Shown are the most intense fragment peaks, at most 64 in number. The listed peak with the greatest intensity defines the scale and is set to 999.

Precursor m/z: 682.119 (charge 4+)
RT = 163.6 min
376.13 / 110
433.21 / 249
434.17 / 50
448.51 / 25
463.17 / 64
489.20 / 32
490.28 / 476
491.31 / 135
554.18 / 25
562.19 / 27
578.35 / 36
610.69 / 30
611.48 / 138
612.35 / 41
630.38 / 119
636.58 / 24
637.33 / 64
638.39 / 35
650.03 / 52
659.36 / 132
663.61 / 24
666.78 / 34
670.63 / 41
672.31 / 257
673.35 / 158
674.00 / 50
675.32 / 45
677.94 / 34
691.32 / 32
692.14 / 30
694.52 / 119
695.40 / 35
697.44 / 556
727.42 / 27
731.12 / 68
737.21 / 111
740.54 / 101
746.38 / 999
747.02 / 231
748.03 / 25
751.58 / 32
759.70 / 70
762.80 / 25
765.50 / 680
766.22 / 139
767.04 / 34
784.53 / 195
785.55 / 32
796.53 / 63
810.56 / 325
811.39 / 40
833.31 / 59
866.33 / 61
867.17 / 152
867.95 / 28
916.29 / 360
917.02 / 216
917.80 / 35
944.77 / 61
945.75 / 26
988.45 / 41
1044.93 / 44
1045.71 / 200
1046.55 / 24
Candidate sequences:
* (tmt)-ELIC(cam)HNQFSLFLVGSGGFGGK(tmt)	secure, 99%
Calculated monoisotopic mass: 2724.4463 Da | Intensity explained: 21% | Bonds covered: 6 of 20
Peak labels: 376.13 = y1, 433.21 = y2, 490.28 = y3, 637.33 = y4, 694.52 = y5, 916.29 = b13^2+, 434.17 = y2 13C, 491.31 = y3 13C, 638.39 = y4 13C, 695.40 = y5 13C

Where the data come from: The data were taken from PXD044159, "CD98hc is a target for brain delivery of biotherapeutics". Origin (species): Homo sapiens. Enzymatic digestion was performed using trypsin. Mass spectrometer Orbitrap Fusion, fragmentation CID. Fragment masses are of low resolution, good to about 0.5 m/z.